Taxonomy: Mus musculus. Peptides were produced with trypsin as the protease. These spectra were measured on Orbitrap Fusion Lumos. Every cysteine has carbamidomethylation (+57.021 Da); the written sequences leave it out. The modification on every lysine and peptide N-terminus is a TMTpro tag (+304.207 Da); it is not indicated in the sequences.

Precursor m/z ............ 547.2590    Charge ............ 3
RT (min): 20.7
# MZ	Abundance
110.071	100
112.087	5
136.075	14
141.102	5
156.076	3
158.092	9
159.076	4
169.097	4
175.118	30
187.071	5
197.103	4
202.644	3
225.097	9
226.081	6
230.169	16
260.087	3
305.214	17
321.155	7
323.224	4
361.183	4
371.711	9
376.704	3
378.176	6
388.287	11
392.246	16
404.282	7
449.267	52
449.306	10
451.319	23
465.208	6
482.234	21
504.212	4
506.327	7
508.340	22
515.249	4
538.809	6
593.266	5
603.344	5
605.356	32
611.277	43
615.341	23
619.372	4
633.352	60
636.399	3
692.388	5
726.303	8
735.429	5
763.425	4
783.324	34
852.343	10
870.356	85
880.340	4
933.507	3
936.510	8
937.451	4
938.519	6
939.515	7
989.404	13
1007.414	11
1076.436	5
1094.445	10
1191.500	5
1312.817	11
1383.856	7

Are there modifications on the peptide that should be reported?
Nope.

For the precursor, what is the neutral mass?
Subtract 1.00728 from the m/z and multiply the result by 3: 1638.755 Da.

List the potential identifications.
1) SGPSHSGDESGYR (confidence 0.99)

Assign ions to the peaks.
110.071 imm(H), 112.087 imm(R-NH3), 136.075 imm(Y), 158.092 y1-NH3+, 175.118 y1+, 197.103 int(SH-CO), 225.097 int(SH), 260.087 int(SGD), 305.214 intact tag, 321.155 y2-NH3+, 376.704 b5-H2O++, 378.176 y3-NH3+, 392.246 b1+, 449.267 b2+, 465.208 y4-NH3+, 482.234 y4+, 504.212 y9++, 515.249 b8++, 593.266 y5-H2O+, 605.356 a4+, 611.277 y5+, 615.341 b4-H2O+, 633.352 b4+, 726.303 y6+, 783.324 y7+, 852.343 y8-H2O+, 870.356 y8+, 989.404 y9-H2O+, 1007.414 y9+, 1076.436 y10-H2O+, 1094.445 y10+, 1191.500 y11+

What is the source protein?
Periphilin-1 (Pphln1, Q8K2H1), residues 87 to 99.

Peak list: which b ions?
b1, b2, b4 and b8.